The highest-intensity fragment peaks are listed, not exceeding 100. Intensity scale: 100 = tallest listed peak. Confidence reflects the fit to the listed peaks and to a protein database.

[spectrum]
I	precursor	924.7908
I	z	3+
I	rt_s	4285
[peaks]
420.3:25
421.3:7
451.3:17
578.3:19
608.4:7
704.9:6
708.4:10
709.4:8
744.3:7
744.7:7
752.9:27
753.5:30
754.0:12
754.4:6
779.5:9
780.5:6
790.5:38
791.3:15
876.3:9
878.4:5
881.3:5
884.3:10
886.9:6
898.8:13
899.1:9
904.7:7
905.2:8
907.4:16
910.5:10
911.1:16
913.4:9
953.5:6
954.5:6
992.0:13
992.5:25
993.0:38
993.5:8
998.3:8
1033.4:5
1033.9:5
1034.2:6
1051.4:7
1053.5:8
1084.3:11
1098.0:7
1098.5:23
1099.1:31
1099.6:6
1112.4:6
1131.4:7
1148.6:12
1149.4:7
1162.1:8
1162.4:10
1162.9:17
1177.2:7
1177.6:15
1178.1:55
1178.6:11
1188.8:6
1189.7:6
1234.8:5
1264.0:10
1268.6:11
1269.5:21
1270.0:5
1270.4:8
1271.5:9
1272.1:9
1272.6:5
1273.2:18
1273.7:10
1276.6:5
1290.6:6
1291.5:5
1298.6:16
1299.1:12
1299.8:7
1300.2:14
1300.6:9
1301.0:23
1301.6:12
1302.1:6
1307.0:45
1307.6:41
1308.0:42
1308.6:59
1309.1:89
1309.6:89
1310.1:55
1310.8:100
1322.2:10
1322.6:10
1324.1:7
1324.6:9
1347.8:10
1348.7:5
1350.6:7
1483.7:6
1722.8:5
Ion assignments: none made
Matches: none found
Observed mass: 2771.351 Da

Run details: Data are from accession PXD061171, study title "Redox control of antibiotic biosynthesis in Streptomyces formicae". Sample source (organism): Streptomyces formicae. Sample details: material: whole-cell biomass; medium: SFM agar; time: 5 days growth. The peptides result from digestion with trypsin. The spectra come from Orbitrap Eclipse, and fragmentation was by CID. MS2 resolution: low (0.5 m/z tolerance).